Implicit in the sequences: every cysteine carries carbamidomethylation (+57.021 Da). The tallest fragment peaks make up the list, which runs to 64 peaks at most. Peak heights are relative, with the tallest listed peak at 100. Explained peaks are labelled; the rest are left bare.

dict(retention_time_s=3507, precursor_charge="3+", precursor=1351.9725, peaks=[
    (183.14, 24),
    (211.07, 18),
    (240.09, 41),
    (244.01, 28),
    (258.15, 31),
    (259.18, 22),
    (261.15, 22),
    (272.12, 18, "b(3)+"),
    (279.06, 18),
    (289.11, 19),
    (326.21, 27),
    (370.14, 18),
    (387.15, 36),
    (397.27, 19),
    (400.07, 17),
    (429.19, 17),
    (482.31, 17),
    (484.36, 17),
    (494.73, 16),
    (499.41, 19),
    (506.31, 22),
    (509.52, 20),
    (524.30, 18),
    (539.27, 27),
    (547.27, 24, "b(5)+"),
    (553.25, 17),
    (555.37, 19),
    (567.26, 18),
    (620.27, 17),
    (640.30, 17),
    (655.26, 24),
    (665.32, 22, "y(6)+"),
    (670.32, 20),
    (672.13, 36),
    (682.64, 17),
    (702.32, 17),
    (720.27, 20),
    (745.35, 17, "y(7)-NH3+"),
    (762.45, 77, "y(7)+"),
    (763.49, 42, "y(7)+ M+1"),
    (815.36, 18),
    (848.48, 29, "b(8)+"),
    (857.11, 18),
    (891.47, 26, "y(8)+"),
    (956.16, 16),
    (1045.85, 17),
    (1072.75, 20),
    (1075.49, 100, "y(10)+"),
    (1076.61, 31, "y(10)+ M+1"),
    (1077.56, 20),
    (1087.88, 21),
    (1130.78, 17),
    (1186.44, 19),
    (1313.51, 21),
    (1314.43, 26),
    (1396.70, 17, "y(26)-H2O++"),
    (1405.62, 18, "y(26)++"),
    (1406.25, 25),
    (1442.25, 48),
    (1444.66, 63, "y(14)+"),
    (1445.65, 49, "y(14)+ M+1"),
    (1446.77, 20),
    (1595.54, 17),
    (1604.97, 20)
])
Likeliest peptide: AAEQM[+15.9949]STLPIDAPSPLENLEQKETPGSQPSEPCSGVSR - 90%
Modifications: oxidation on M5
Molecular formula: C168H273N47O65S2
Calculated monoisotopic mass: 4052.8943 Da
Error: +0.3 ppm
Matched intensity: 33%
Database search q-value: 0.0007
Source protein: Microtubule-associated protein 4 (Map4, P27546)
Residues: 604-641
Taxon: Mus musculus
Precursor neutral mass: 4052.896 Da
Residues the ladder does not order: A1-E3, Q4-M5, S6-L8, P9-A12, P13-T24, P25-Q28, P29-S30, C33-R38

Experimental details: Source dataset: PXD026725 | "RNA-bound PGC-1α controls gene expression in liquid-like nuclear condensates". Species sampled: Mus musculus. Protein cleavage by trypsin. Fragments were measured at unit resolution, so match them within 0.5 m/z.